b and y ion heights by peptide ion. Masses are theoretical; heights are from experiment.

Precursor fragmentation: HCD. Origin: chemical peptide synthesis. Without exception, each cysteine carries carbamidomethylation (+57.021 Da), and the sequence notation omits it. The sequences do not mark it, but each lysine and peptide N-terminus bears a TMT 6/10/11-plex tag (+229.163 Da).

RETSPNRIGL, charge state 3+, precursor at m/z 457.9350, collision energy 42
```
productMz: 132.102; y: 51; id: y1
productMz: 189.123; y: 47; id: y2
productMz: 193.639; y: 57; id: b1^2+
productMz: 258.161; y: 26; id: b2^2+
productMz: 302.207; y: 3; id: y3
productMz: 308.684; y: 15; id: b3^2+
productMz: 335.206; y: 15; id: y6^2+
productMz: 352.200; y: 92; id: b4^2+
productMz: 378.722; y: 2; id: y7^2+
productMz: 386.271; y: 10; id: b1
productMz: 400.727; y: 7; id: b5^2+
productMz: 457.748; y: 80; id: b6^2+
productMz: 572.352; y: 63; id: y5
productMz: 616.362; y: 5; id: b3
productMz: 669.404; y: 100; id: y6
productMz: 703.394; y: 7; id: b4
productMz: 756.436; y: 21; id: y7
productMz: 857.484; y: 10; id: y8
productMz: 914.489; y: 15; id: b6
productMz: 986.527; y: 5; id: y9
```

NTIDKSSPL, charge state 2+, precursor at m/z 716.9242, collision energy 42
```
productMz: 229.155; y: 35; id: y2
productMz: 344.213; y: 53; id: b1
productMz: 445.261; y: 55; id: b2
productMz: 515.818; y: 18; id: b5^2+
productMz: 558.345; y: 28; id: b3
productMz: 559.335; y: 30; id: b6^2+
productMz: 602.851; y: 20; id: b7^2+
productMz: 673.372; y: 100; id: b4
productMz: 760.477; y: 42; id: y5
productMz: 875.504; y: 31; id: y6
productMz: 988.588; y: 10; id: y7
productMz: 1089.635; y: 8; id: y8
```

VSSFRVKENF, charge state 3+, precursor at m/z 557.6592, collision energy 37
```
productMz: 166.086; y: 9; id: y1
productMz: 280.129; y: 4; id: y2
productMz: 329.239; y: 21; id: b1
productMz: 403.740; y: 17; id: b5^2+
productMz: 416.271; y: 12; id: b2
productMz: 453.274; y: 1; id: b6^2+
productMz: 503.303; y: 100; id: b3
productMz: 511.303; y: 2; id: y6^2+
productMz: 584.837; y: 4; id: y7^2+
productMz: 628.353; y: 3; id: y8^2+
productMz: 650.371; y: 9; id: b4
productMz: 671.869; y: 22; id: y9^2+
productMz: 696.424; y: 2; id: b8^2+
productMz: 766.430; y: 9; id: y4
productMz: 865.498; y: 7; id: y5
productMz: 905.541; y: 2; id: b6
```

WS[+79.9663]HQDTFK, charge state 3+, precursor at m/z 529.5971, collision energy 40
```
productMz: 376.276; y: 100; id: y1
productMz: 416.250; y: 17; id: b1
productMz: 523.344; y: 65; id: y2
productMz: 624.392; y: 47; id: y3
productMz: 739.419; y: 38; id: y4
productMz: 867.477; y: 6; id: y5
```

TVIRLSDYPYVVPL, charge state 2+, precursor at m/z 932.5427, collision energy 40
```
productMz: 229.155; y: 100; id: y2
productMz: 328.223; y: 3; id: y3
productMz: 331.218; y: 7; id: b1
productMz: 430.286; y: 10; id: b2
productMz: 507.811; y: 97; id: b7^2+
productMz: 543.370; y: 8; id: b3
productMz: 589.343; y: 25; id: b8^2+
productMz: 637.869; y: 72; id: b9^2+
productMz: 699.471; y: 4; id: b4
productMz: 719.401; y: 65; id: b10^2+
productMz: 768.935; y: 12; id: b11^2+
productMz: 818.469; y: 1; id: b12^2+
productMz: 899.588; y: 2; id: b6
productMz: 1014.615; y: 50; id: b7
productMz: 1177.678; y: 10; id: b8
productMz: 1437.794; y: 9; id: b10
productMz: 1536.862; y: 2; id: b11
```

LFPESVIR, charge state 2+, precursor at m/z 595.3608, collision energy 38
```
productMz: 175.119; y: 100; id: y1
productMz: 288.203; y: 7; id: y2
productMz: 343.254; y: 83; id: b1
productMz: 350.703; y: 4; id: y6^2+
productMz: 387.271; y: 4; id: y3
productMz: 424.237; y: 1; id: y7^2+
productMz: 474.303; y: 53; id: y4
productMz: 490.323; y: 74; id: b2
productMz: 587.375; y: 2; id: b3
productMz: 603.346; y: 4; id: y5
productMz: 700.399; y: 61; id: y6
productMz: 716.418; y: 31; id: b4
productMz: 803.450; y: 49; id: b5
productMz: 847.467; y: 54; id: y7
productMz: 902.518; y: 34; id: b6
productMz: 1015.603; y: 14; id: b7
```

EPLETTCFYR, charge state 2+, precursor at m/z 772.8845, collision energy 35
```
productMz: 175.119; y: 39; id: y1
productMz: 338.182; y: 6; id: y2
productMz: 359.213; y: 100; id: b1
productMz: 456.266; y: 6; id: b2
productMz: 485.251; y: 7; id: y3
productMz: 569.350; y: 13; id: b3
productMz: 645.281; y: 6; id: y4
productMz: 698.392; y: 22; id: b4
productMz: 746.329; y: 6; id: y5
productMz: 799.440; y: 6; id: b5
productMz: 847.377; y: 18; id: y6
productMz: 900.488; y: 8; id: b6
productMz: 976.419; y: 12; id: y7
productMz: 1060.518; y: 8; id: b7
productMz: 1089.503; y: 10; id: y8
productMz: 1186.556; y: 51; id: y9
```

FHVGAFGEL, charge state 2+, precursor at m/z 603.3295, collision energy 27
```
productMz: 132.102; y: 2; id: y1
productMz: 261.145; y: 2; id: y2
productMz: 318.166; y: 3; id: y3
productMz: 335.697; y: 8; id: b4^2+
productMz: 371.216; y: 30; id: b5^2+
productMz: 377.239; y: 2; id: b1
productMz: 444.750; y: 24; id: b6^2+
productMz: 465.234; y: 7; id: y4
productMz: 473.261; y: 31; id: b7^2+
productMz: 514.298; y: 11; id: b2
productMz: 536.271; y: 1; id: y5
productMz: 537.782; y: 100; id: b8^2+
productMz: 593.293; y: 2; id: y6
productMz: 613.366; y: 11; id: b3
productMz: 670.387; y: 4; id: b4
productMz: 692.361; y: 2; id: y7
productMz: 741.424; y: 13; id: b5
productMz: 888.493; y: 4; id: b6
productMz: 945.514; y: 3; id: b7
productMz: 1074.557; y: 1; id: b8
```

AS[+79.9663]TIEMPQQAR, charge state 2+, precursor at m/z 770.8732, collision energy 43
```
productMz: 175.119; y: 100; id: y1
productMz: 246.156; y: 14; id: y2
productMz: 301.207; y: 54; id: b1
productMz: 468.206; y: 5; id: b2
productMz: 502.273; y: 4; id: y4
productMz: 569.253; y: 1; id: b3
productMz: 599.326; y: 38; id: y5
productMz: 682.337; y: 3; id: b4
productMz: 730.366; y: 46; id: y6
productMz: 811.380; y: 10; id: b5
productMz: 859.409; y: 13; id: y7
productMz: 972.493; y: 7; id: y8
productMz: 1073.541; y: 8; id: y9
```

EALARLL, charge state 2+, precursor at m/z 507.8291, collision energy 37
```
productMz: 132.102; y: 15; id: y1
productMz: 245.186; y: 17; id: y2
productMz: 359.213; y: 28; id: b1
productMz: 385.740; y: 100; id: b5^2+
productMz: 401.287; y: 5; id: y3
productMz: 430.250; y: 40; id: b2
productMz: 442.282; y: 9; id: b6^2+
productMz: 472.324; y: 10; id: y4
productMz: 543.334; y: 79; id: b3
productMz: 585.408; y: 8; id: y5
productMz: 614.371; y: 39; id: b4
productMz: 656.445; y: 39; id: y6
```

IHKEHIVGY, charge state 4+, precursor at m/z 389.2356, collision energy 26
```
productMz: 182.081; y: 20; id: y1
productMz: 239.103; y: 12; id: y2
productMz: 322.876; y: 2; id: b4^3+
productMz: 343.254; y: 1; id: b1
productMz: 368.562; y: 76; id: b5^3+
productMz: 406.257; y: 15; id: b6^3+
productMz: 419.289; y: 5; id: b3^2+
productMz: 439.280; y: 4; id: b7^3+
productMz: 458.287; y: 7; id: b8^3+
productMz: 480.313; y: 1; id: b2
productMz: 483.810; y: 32; id: b4^2+
productMz: 552.340; y: 100; id: b5^2+
productMz: 608.882; y: 5; id: b6^2+
```